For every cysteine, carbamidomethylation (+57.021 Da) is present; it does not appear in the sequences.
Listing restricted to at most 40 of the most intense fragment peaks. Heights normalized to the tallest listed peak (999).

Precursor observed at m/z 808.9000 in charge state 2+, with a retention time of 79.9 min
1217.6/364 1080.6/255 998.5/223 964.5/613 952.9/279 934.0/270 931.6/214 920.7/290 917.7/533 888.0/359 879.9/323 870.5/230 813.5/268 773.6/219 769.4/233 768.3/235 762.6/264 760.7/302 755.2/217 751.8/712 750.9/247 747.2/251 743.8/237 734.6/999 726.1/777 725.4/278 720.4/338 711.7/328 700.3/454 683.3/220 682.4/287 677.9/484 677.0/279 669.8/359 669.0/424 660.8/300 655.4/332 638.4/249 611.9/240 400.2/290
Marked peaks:
917.7 y8
1080.6 y9
1217.6 y10
400.2 b3
700.3 b5
813.5 b6
870.5 b7
998.5 b8
677.9 b11++
734.6 b12++
682.4 b5-H2O
Peptide call: DHFHYLGKELNLM (firm, 99%)
Mods: none
Molecular formula: C74H109N19O20S
Calculated mass: 1615.7817 Da
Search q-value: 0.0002
Neutral mass: 1615.785 Da

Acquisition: The specimen is from Schizosaccharomyces pombe OY26. Proteins were digested with Asp-N. Instrument: LTQ Orbitrap Elite; fragmentation: CID. Fragment tolerance: 0.5 m/z.